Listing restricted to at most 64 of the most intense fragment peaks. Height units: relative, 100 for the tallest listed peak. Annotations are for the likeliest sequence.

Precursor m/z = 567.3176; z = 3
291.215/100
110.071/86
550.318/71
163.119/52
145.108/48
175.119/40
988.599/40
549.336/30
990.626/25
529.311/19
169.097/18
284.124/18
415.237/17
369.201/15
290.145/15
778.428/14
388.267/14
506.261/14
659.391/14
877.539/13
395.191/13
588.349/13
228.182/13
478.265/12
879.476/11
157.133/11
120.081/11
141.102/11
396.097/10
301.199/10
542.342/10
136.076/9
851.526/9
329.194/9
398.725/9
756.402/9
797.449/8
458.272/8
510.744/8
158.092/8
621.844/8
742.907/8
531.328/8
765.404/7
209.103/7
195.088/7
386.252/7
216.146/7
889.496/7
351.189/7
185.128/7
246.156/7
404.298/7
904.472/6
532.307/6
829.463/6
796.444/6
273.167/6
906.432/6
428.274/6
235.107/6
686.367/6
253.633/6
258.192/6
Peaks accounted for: 110.071 is Imm-H; 145.108 is intact tag; 175.119 is y1; 529.311 is b4; 478.265 is b8-H2O++; 329.194 is y3; 458.272 is b3; 158.092 is y1-NH3; 621.844 is y11++; 742.907 is y13++; 216.146 is b1; 904.472 is y8-NH3; 686.367 is y12++
Sequence: [+144.1021]-AIEALHGHELRPGR
Certainty: very likely, 90%
Error: -5.3 ppm
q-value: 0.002
Neutral mass: 1698.931 Da
Residues the ladder does not order: L5-R11, P12-G13

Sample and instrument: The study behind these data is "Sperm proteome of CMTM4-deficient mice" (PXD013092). The sample comes from Mus musculus. Digest: trypsin. The instrument was Q Exactive.